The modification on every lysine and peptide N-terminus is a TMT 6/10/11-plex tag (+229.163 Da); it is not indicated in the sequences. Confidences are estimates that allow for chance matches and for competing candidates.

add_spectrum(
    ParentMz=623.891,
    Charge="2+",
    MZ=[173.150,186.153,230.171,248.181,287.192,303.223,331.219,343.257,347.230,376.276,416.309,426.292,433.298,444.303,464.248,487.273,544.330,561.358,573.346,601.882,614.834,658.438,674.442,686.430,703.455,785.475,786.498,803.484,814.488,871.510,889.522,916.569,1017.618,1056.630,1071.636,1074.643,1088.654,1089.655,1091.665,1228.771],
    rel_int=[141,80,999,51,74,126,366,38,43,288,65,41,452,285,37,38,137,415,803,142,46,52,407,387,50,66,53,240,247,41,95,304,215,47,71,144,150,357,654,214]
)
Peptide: TLEIQGK
Confidence: secure, 99%
PTMs: only the fixed ones | Molecular formula: C50[13C]8H101N11[15N]2O16 | Matched intensity: 68% | Backbone bonds with an ion: 6 of 6 | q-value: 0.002 | Protein: Ras-related protein Rab-43 (RAB43, A0A8C0TZ03) | Taxon: Canis lupus | Neutral mass: 1245.767 Da | Order not shown by the fragments: none
Peak labels:
230.171,whole tag
303.223,a1
331.219,b1
376.276,y1
416.309,a2
426.292,b2-H2O
433.298,y2
444.303,b2
544.330,y3-NH3
561.358,y3
573.346,b3
658.438,a4
674.442,y4
686.430,b4
785.475,y5-H2O
786.498,a5
803.484,y5
814.488,b5
871.510,b6
916.569,y6

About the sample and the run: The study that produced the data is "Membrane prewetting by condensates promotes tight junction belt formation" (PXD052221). Sample origin: Canis lupus familiaris. Proteins were proteolysed with trypsin. Which instrument? Orbitrap Fusion Lumos.